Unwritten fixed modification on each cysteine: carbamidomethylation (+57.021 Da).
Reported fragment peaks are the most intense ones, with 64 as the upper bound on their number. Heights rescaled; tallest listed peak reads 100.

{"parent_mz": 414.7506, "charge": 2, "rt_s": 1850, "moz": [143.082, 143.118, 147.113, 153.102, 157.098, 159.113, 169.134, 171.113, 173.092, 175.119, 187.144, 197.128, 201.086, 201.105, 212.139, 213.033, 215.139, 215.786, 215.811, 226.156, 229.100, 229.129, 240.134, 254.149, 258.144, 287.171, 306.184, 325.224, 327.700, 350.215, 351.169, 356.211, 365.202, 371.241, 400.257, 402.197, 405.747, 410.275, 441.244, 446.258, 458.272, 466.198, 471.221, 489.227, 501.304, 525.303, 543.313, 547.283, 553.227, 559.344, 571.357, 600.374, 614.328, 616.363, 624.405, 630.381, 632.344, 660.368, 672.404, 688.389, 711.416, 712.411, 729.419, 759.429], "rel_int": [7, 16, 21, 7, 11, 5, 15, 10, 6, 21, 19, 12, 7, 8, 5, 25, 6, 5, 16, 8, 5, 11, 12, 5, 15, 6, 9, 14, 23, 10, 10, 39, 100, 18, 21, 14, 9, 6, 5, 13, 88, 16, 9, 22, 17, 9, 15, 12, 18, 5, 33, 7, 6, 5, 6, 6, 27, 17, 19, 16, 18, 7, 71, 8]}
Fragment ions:
y1 +R 175.119
y3 +PV 371.241
y4 +S 458.272
y5 +I 571.357
y6 +T 672.404
y7 +G 729.419
b2 +VG 157.098
b3 +T 258.144
y4-NH3 441.244
y6-H2O^2 327.700
y7-H2O 711.416
y7-H2O^2 356.211
b3-H2O 240.134
parent-H2O^2 405.747
Hits:
1) VGTISPVR (0.99)
Molecular formula: C36H65N11O11
Monoisotopic mass: 827.4865 Da
Protein: Cathepsin W (CTSW, F1MHV4)
Position in protein: 136-143

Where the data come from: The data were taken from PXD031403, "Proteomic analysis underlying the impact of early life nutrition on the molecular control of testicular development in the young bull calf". organism=Bos taurus. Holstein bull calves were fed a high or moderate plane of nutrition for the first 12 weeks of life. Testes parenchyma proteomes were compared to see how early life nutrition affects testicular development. The sample was digested using trypsin. How were the spectra acquired? On Q Exactive, using HCD.